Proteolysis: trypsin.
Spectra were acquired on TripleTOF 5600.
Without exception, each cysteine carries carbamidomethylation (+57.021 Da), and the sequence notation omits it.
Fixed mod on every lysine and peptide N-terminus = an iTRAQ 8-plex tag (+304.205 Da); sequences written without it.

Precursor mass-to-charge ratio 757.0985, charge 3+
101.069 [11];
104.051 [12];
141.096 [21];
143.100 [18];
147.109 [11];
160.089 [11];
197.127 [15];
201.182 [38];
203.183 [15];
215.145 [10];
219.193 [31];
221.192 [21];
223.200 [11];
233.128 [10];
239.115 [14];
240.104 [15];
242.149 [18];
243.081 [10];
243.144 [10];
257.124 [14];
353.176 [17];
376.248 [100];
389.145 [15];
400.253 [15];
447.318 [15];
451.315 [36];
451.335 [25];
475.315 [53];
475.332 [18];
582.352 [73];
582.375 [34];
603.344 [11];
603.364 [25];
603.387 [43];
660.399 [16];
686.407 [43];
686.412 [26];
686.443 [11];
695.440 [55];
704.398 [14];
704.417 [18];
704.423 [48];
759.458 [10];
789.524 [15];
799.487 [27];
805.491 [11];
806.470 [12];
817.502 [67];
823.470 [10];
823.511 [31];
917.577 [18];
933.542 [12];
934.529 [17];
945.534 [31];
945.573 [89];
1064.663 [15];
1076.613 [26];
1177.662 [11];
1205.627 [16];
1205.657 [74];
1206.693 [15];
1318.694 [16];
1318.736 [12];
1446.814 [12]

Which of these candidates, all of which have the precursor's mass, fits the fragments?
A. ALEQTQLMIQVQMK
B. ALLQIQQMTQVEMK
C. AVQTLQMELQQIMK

Choice C (AVQTLQMELQQIMK). Tally of matched b and y ions: 3 for A, 3 for B and 15 for C.

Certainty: very high
Peaks accounted for:
m/z 376.248: b1
m/z 945.573: b6
m/z 1205.657: b8
m/z 582.352: y2
m/z 817.502: b5
m/z 695.440: y3
m/z 475.315: b2
m/z 704.423: b4
m/z 603.387: b3
m/z 451.315: y1
m/z 823.511: y4
m/z 799.487: b5-H2O
m/z 1076.613: b7
m/z 686.412: b4-H2O
m/z 242.149: int(LQ)
m/z 917.577: a6
m/z 934.529: y5-NH3
m/z 447.318: a2
m/z 1064.663: y6
m/z 257.124: int(QQ)
m/z 1446.814: b10
m/z 104.051: imm(M)
m/z 806.470: y4-NH3
m/z 1318.736: b9
m/z 1177.662: a8
m/z 805.491: y4-H2O